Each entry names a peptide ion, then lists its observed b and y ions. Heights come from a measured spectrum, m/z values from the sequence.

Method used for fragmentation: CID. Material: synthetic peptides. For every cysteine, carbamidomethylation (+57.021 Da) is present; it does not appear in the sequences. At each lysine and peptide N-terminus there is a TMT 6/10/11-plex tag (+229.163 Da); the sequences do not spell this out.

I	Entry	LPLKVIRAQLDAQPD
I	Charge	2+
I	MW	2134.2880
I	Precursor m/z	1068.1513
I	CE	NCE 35
1. mz[343.25]=3 <b1>
2. mz[639.95]=2 <b7(2+)>
3. mz[675.47]=1 <b8(2+)>
4. mz[739.50]=8 <b9(2+)>
5. mz[796.04]=4 <b10(2+)>
6. mz[853.56]=76 <b11(2+)>
7. mz[889.08]=17 <b12(2+)>
8. mz[897.03]=18 <y14(2+)>
9. mz[910.65]=2 <b4>
10. mz[953.11]=100 <b13(2+)>
11. mz[1001.63]=6 <b14(2+)>
12. mz[1009.72]=5 <b5>
13. mz[1013.50]=3 <y9>
14. mz[1122.80]=2 <b6>
15. mz[1126.59]=1 <y10>
16. mz[1225.65]=2 <y11>
17. mz[1278.90]=2 <b7>
18. mz[1478.00]=2 <b9>
19. mz[1777.15]=2 <b12>
20. mz[1793.05]=7 <y14>
21. mz[1905.20]=1 <b13>

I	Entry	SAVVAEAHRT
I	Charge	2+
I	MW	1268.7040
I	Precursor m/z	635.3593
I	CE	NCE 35
1. mz[276.17]=5 <y2>
2. mz[317.20]=16 <b1>
3. mz[342.67]=3 <y6(2+)>
4. mz[388.24]=26 <b2>
5. mz[413.23]=7 <y3>
6. mz[477.26]=2 <y9(2+)>
7. mz[484.26]=84 <y4>
8. mz[487.31]=37 <b3>
9. mz[497.78]=20 <b8(2+)>
10. mz[575.83]=100 <b9(2+)>
11. mz[586.38]=41 <b4>
12. mz[613.31]=40 <y5>
13. mz[657.41]=26 <b5>
14. mz[684.34]=24 <y6>
15. mz[783.41]=36 <y7>
16. mz[786.46]=85 <b6>
17. mz[857.49]=38 <b7>
18. mz[882.48]=19 <y8>
19. mz[953.52]=24 <y9>
20. mz[994.55]=9 <b8>

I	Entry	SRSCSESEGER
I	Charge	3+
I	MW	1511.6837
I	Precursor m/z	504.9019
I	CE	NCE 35
1. mz[175.12]=15 <y1>
2. mz[237.16]=5 <b2(2+)>
3. mz[280.67]=4 <b3(2+)>
4. mz[304.16]=2 <y2>
5. mz[317.20]=1 <b1>
6. mz[361.18]=29 <y3>
7. mz[404.20]=4 <b5(2+)>
8. mz[468.72]=29 <b6(2+)>
9. mz[473.30]=7 <b2>
10. mz[477.19]=5 <y8(2+)>
11. mz[490.23]=16 <y4>
12. mz[512.24]=8 <b7(2+)>
13. mz[520.70]=3 <y9(2+)>
14. mz[560.34]=5 <b3>
15. mz[577.26]=86 <y5>
16. mz[605.27]=29 <b9(2+)>
17. mz[669.79]=100 <b10(2+)>
18. mz[706.30]=8 <y6>
19. mz[793.33]=10 <y7>
20. mz[953.36]=1 <y8>
21. mz[1040.39]=1 <y9>

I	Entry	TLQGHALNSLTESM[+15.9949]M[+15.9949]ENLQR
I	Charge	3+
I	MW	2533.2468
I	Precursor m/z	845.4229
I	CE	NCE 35
1. mz[303.18]=18 <y2>
2. mz[330.18]=9 <y5(2+)>
3. mz[331.22]=5 <b1>
4. mz[383.72]=59 <b5(2+)>
5. mz[416.26]=27 <y3>
6. mz[419.24]=73 <b6(2+)>
7. mz[444.30]=14 <b2>
8. mz[475.78]=41 <b7(2+)>
9. mz[477.21]=14 <y7(2+)>
10. mz[520.73]=5 <y8(2+)>
11. mz[530.30]=45 <y4>
12. mz[532.81]=91 <b8(2+)>
13. mz[572.36]=27 <b3>
14. mz[576.32]=64 <b9(2+)>
15. mz[585.25]=9 <y9(2+)>
16. mz[629.38]=36 <b4>
17. mz[632.86]=23 <b10(2+)>
18. mz[635.77]=14 <y10(2+)>
19. mz[659.35]=36 <y5>
20. mz[683.39]=36 <b11(2+)>
21. mz[692.32]=14 <y11(2+)>
22. mz[735.83]=9 <y12(2+)>
23. mz[747.91]=59 <b12(2+)>
24. mz[766.44]=50 <b5>
25. mz[791.43]=100 <b13(2+)>
26. mz[792.85]=86 <y13(2+)>
27. mz[806.38]=64 <y6>
28. mz[837.48]=36 <b6>
29. mz[864.94]=9 <b14(2+)>
30. mz[884.91]=5 <y15(2+)>
31. mz[938.46]=32 <b15(2+)>
32. mz[950.56]=32 <b7>
33. mz[953.42]=32 <y7>
34. mz[981.95]=5 <y17(2+)>
35. mz[1002.98]=36 <b16(2+)>
36. mz[1040.45]=64 <y8>
37. mz[1060.00]=27 <b17(2+)>
38. mz[1064.60]=14 <b8>
39. mz[1102.53]=23 <y19(2+)>
40. mz[1116.55]=77 <b18(2+)>
41. mz[1151.64]=18 <b9>
42. mz[1169.49]=45 <y9>
43. mz[1180.57]=91 <b19(2+)>
44. mz[1264.72]=9 <b10>
45. mz[1270.54]=73 <y10>
46. mz[1365.77]=5 <b11>
47. mz[1383.62]=14 <y11>
48. mz[1470.66]=14 <y12>
49. mz[1584.70]=9 <y13>